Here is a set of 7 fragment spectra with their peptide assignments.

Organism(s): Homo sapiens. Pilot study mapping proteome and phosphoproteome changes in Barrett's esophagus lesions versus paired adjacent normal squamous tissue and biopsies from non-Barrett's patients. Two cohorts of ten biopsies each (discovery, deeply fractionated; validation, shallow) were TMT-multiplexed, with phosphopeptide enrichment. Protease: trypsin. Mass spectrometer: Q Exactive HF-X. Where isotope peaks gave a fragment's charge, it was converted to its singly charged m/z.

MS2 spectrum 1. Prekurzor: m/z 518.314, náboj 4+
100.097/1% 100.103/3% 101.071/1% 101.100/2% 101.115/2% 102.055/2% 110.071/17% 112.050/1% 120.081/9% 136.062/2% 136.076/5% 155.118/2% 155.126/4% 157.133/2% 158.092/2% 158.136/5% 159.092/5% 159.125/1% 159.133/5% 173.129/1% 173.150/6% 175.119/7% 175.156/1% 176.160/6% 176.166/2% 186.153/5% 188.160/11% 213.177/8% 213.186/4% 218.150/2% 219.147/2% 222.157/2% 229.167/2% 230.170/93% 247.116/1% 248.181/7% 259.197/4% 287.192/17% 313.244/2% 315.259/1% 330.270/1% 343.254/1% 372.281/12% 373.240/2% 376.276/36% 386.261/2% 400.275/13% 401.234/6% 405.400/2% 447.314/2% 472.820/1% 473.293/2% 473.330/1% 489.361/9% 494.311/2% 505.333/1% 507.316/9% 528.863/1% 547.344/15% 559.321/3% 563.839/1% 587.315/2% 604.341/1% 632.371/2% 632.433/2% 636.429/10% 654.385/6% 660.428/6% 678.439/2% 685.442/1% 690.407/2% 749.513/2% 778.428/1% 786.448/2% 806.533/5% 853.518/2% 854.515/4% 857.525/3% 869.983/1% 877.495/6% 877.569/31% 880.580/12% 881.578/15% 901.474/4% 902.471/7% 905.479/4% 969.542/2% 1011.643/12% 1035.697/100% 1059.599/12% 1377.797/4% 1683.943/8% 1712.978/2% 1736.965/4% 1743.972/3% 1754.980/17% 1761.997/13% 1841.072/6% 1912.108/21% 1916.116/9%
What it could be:
#1 (tmt)-GNWK(tmt)DK(tmt)FMK(tmt) (99%)
Identified fragments:
ion	m/z
y1 +K(tmt)	376.276
y2 +M	507.316
y3 +F	654.385
y4 +K(tmt)	1011.643
y5++ +D	563.839
b1 +(tmt)-G	287.192
b2 +N	401.234
b3 +W	587.315
b5 +K(tmt)D	1059.599
a1	259.197
a2	373.240
a3	559.321
imm F	120.081
imm W	159.092
whole tag	230.170

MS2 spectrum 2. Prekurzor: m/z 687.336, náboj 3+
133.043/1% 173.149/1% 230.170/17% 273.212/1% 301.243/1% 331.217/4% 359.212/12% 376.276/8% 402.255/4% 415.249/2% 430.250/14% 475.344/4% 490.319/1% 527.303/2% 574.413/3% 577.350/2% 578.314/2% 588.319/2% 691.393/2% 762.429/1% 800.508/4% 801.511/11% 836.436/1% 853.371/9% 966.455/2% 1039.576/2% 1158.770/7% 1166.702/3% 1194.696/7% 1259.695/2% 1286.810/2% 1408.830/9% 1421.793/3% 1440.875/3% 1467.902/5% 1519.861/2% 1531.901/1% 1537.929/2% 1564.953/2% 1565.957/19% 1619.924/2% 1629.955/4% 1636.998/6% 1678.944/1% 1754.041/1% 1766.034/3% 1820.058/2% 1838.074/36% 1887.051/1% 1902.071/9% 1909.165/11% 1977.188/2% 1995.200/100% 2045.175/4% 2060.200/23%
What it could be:
#1 (tmt)-GQYC(cam)DIC(cam)TAANSNK(tmt) (90%)
Identified fragments:
ion	m/z
y1 +K(tmt)	376.276
y2 +N	490.319
y3 +S	577.350
y4 +N	691.393
y5 +A	762.429
b2 +(tmt)-GQ	415.249
b3 +Y	578.314
b5 +C(cam)D	853.371
b6 +I	966.455
imm C(cam)	133.043
whole tag	230.170

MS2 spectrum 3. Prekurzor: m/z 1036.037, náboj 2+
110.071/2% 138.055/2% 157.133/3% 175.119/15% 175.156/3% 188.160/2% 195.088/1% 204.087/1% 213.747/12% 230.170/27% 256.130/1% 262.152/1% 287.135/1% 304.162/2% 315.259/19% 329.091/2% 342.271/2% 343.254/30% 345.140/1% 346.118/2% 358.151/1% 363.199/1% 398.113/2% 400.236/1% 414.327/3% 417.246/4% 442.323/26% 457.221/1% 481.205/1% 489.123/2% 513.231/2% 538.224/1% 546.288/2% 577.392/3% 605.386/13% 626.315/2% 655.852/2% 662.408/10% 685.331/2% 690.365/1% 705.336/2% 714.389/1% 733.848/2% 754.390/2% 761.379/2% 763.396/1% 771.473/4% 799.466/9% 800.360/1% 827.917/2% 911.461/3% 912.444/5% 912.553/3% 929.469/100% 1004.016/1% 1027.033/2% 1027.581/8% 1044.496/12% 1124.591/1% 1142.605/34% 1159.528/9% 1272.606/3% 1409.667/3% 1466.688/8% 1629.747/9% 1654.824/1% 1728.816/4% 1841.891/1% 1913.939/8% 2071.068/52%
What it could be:
#1 (tmt)-IVYGHLDDPASQEIER (99%)
Identified fragments:
ion	m/z
y1 +R	175.119
y2 +E	304.162
y3 +I	417.246
y4 +E	546.288
y6 +SQ	761.379
y8 +PA	929.469
y9 +D	1044.496
y10 +D	1159.528
y11 +L	1272.606
y12 +H	1409.667
y12++	705.336
y13 +G	1466.688
y13++	733.848
y14 +Y	1629.747
y15 +V	1728.816
b1 +(tmt)-I	343.254
b2 +V	442.323
b3 +Y	605.386
b4 +G	662.408
b5 +H	799.466
b6 +L	912.553
b7 +D	1027.581
b8 +D	1142.605
b10++ +PA	655.852
b12++ +SQ	763.396
b13 +E	1654.824
b13++	827.917
y2-NH3	287.135
y8-H2O	911.461
y8-NH3	912.444
b8-H2O	1124.591
b11-H2O++	690.365
b12-H2O++	754.390
a1	315.259
a2	414.327
a3	577.392
a5	771.473
p-H2O++	1027.033
p	2071.068
internal GH	195.088
internal PAS	256.130
internal SQE	345.140
internal YGH	358.151
internal VYGH	457.221
internal HLDD	481.205
internal PASQE	513.231
internal PASQEI	626.315
imm H	110.071
whole tag	230.170

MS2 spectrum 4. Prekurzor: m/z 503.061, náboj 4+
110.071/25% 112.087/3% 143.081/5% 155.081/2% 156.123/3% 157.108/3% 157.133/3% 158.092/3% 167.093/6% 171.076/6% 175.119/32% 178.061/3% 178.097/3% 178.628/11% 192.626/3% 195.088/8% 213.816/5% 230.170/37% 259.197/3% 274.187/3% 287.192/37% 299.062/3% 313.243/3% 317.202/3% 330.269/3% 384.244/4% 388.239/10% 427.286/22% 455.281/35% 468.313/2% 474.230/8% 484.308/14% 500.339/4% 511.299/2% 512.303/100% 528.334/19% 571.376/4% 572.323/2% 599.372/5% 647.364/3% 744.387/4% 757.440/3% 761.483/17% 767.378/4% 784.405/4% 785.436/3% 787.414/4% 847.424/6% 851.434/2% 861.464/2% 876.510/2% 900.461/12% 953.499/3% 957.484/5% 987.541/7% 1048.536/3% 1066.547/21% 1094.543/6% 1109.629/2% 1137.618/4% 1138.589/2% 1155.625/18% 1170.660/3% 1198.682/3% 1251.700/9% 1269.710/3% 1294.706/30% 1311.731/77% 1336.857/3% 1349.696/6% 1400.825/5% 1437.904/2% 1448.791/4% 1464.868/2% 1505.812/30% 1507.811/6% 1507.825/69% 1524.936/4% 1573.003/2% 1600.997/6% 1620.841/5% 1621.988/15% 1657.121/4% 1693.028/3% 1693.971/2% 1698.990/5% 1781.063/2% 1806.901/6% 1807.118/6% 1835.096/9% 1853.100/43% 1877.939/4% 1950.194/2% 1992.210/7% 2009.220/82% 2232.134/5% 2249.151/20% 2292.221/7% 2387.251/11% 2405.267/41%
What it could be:
#1 (tmt)-SAPSTGGVK(tmt)K(tmt)PHR (90%)
Identified fragments:
ion	m/z
y1 +R	175.119
y7+++	427.286
y8 +G	1336.857
y9 +T	1437.904
y10 +S	1524.936
y11 +P	1621.988
y12 +A	1693.028
b1 +(tmt)-S	317.202
b2 +A	388.239
b4 +PS	572.323
b7 +TGG	787.414
b10 +VK(tmt)K(tmt)	1600.997
b12 +PH	1835.096
y1-H2O	157.108
y1-NH3	158.092
a10	1573.003
a12	1807.118
p	2009.220
imm H	110.071
imm R-NH3	112.087
whole tag	230.170

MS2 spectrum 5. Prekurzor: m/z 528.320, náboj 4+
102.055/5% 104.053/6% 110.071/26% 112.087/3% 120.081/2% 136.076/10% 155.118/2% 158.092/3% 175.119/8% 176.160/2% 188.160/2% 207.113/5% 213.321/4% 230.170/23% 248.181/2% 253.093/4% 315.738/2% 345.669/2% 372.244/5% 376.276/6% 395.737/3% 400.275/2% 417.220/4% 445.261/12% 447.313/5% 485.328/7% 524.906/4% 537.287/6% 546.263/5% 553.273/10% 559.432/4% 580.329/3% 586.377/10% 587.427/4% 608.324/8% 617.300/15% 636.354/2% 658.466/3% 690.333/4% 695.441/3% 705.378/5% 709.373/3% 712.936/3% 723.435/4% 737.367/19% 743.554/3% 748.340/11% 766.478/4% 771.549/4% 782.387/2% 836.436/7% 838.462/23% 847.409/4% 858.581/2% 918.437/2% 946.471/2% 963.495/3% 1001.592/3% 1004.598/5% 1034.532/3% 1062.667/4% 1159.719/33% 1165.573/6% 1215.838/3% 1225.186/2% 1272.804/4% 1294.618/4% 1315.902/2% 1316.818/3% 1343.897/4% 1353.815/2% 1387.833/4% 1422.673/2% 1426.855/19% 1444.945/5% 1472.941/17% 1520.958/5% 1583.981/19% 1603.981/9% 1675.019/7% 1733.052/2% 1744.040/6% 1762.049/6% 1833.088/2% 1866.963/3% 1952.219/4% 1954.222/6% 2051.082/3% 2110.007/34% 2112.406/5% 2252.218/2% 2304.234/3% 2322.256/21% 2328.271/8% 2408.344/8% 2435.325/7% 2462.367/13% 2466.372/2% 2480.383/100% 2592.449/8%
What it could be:
#1 (tmt)-AAITHDIPNK(tmt)NTK(tmt) (99%)
Identified fragments:
ion	m/z
y1 +K(tmt)	376.276
y5	1062.667
y6 +P	1159.719
y7 +I	1272.804
y8 +D	1387.833
b2 +(tmt)-AA	372.244
b3 +I	485.328
b4 +T	586.377
b5 +H	723.435
b6 +D	838.462
a5	695.441
imm H	110.071
whole tag	230.170

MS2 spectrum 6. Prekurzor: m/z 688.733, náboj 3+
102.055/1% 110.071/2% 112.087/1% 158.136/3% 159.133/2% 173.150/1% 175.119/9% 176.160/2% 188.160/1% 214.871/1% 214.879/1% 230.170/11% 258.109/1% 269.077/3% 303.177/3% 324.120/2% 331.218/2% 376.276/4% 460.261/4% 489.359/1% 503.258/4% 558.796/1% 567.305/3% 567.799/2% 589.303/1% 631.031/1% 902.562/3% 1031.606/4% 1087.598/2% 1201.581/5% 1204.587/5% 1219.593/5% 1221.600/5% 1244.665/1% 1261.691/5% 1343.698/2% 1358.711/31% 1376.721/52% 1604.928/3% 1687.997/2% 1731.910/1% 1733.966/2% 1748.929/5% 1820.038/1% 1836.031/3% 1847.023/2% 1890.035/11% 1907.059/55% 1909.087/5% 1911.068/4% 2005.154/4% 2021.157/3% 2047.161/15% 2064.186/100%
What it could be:
#1 (tmt)-TEGAEK(tmt)K(tmt)QQMAR (90%)
Identified fragments:
ion	m/z
y1 +R	175.119
y10	1604.928
y11 +E	1733.966
b1 +(tmt)-T	331.218
b2 +E	460.261
b9	1687.997
p	2064.186
imm E	102.055
imm R-NH3	112.087
whole tag	230.170

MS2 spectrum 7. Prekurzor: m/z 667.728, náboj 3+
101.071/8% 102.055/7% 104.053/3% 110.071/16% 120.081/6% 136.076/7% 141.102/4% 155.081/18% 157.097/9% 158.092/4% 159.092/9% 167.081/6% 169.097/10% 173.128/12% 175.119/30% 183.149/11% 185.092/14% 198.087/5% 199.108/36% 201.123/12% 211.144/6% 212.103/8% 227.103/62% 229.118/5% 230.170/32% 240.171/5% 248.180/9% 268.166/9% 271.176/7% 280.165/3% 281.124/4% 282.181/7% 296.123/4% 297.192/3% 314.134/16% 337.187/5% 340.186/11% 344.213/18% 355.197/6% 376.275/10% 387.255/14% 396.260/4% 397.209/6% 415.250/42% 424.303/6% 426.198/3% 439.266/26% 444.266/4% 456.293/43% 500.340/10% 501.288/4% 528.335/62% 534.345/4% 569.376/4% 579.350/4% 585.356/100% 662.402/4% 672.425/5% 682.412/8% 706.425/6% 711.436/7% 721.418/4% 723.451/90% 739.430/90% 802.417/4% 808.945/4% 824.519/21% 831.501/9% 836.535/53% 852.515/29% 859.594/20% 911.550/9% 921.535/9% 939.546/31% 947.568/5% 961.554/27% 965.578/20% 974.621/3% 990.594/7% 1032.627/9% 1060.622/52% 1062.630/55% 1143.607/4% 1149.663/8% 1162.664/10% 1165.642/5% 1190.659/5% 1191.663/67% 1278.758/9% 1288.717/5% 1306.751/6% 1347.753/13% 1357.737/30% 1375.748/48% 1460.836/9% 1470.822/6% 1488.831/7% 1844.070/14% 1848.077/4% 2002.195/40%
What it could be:
#1 (tmt)-NALGPGLSPELGPLPALR (99%)
Identified fragments:
ion	m/z
y1 +R	175.119
y4 +PAL	456.293
y5 +L	569.376
y7 +GP	723.451
y8 +L	836.535
y9 +E	965.578
y10 +P	1062.630
y11 +S	1149.663
b1 +(tmt)-N	344.213
b2 +A	415.250
b3 +L	528.335
b4 +G	585.356
b5 +P	682.412
b6 +G	739.430
b7 +L	852.515
b8 +S	939.546
b10 +PE	1165.642
y1-NH3	158.092
y2-NH3	271.176
y4-NH3	439.266
y7-NH3	706.425
y9-H2O	947.568
b6-H2O	721.418
b8-H2O	921.535
a2	387.255
a3	500.340
a6	711.436
a7	824.519
a8	911.550
internal PA-CO	141.102
internal GP	155.081
internal SP-CO	157.097
internal SP-H2O	167.081
internal PA	169.097
internal LS-CO	173.128
internal PL-CO	183.149
internal SP	185.092
internal PE-CO	199.108
internal LS	201.123
internal PL	211.144
internal GPG	212.103
internal PE	227.103
internal LGP	268.166
internal LPA	282.181
internal SPE-H2O	296.123
internal SPE	314.134
internal PEL	340.186
internal PGLS	355.197
internal PELG	397.209
imm E	102.055
whole tag	230.170